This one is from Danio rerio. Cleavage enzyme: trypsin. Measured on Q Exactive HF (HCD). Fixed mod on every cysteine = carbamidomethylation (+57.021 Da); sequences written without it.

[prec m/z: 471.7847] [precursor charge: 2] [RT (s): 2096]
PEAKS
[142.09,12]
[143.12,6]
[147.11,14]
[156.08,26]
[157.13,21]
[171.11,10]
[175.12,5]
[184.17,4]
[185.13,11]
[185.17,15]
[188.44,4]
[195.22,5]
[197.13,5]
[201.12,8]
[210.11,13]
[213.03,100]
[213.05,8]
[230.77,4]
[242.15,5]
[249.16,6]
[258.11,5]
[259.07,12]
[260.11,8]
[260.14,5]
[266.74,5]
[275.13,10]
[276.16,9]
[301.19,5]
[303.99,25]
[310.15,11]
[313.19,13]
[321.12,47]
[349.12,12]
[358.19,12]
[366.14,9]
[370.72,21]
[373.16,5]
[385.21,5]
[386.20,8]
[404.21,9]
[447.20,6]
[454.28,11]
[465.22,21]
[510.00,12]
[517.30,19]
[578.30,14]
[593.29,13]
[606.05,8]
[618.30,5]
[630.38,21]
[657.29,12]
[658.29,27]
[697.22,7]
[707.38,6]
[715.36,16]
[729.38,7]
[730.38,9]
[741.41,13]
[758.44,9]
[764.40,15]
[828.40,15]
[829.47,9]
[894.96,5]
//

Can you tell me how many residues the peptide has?
8 residues.

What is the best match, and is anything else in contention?
LAQIIQEK (fairly confident)

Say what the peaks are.
157.13 a2, 630.38 y5, 370.72 y6-H2O(2+), 517.30 y4, 147.11 y1, 741.41 y6-NH3, 313.19 b3, 185.13 b2, 829.47 y7, 404.21 y3, 276.16 y2, 758.44 y6, 386.20 y3-H2O

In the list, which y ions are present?
y1, y2, y3, y4, y5, y6 and y7.

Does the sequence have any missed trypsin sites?
There are none.